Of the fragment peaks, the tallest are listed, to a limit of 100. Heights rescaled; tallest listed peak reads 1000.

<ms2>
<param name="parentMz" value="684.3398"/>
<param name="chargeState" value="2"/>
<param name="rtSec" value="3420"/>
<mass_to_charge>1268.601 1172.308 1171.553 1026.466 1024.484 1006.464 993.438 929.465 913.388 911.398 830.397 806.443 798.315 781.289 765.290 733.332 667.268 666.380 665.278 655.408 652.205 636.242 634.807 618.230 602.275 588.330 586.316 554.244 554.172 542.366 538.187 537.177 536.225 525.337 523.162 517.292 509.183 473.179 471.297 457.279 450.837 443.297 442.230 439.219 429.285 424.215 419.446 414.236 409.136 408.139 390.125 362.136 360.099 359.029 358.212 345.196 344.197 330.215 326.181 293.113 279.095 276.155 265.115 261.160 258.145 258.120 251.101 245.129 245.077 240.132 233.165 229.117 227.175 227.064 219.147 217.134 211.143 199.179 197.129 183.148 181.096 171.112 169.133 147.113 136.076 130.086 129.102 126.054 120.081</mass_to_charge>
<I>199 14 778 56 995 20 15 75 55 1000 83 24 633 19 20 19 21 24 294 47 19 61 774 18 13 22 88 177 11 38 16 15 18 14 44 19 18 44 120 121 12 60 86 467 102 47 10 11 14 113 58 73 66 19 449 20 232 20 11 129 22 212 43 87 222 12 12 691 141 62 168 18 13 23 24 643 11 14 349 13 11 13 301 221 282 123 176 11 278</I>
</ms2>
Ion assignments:
y1: 147.113
y2: 276.155
y3: 439.219
y4: 554.244
y6: 798.315
y7: 911.398
y8: 1024.484
y9: 1171.553
y10: 1268.601
y10^2: 634.807
b2: 197.129
b3: 344.197
b4: 457.279
b8: 929.465
y1-H2O: 129.102
y1-NH3: 130.086
y2-H2O: 258.145
y5-H2O: 665.278
y6-NH3: 781.289
y8-H2O: 1006.464
a2: 169.133
a4: 429.285
internal-LL-CO: 199.179
internal-PF-CO: 217.134
internal-DE-H2O: 227.064
internal-LL: 227.175
internal-LD: 229.117
internal-FL-CO: 233.165
internal-DE: 245.077
internal-PF: 245.129
internal-DY-CO: 251.101
internal-FL: 261.160
internal-DY: 279.095
internal-YE: 293.113
internal-PFL: 358.212
internal-EDY: 408.139
internal-PFLL: 471.297
imm. F: 120.081
imm. Y: 136.076
Likeliest peptide: VPFLLDEDYEK
Est. probability: 99%
Theoretical neutral mass: 1366.6656 Da | Precursor mass error: -0.4 ppm | Backbone bonds with an ion: 9 of 10 | Source protein: Signal-transducing adaptor protein 2 (STAP2, Q9UGK3) | Residues: 242-252 | Species: Homo sapiens | Observed mass: 1366.665 Da | Order not shown by the fragments: D6-E7

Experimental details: The sample analysed here came from Homo sapiens. Fragmentation used: HCD.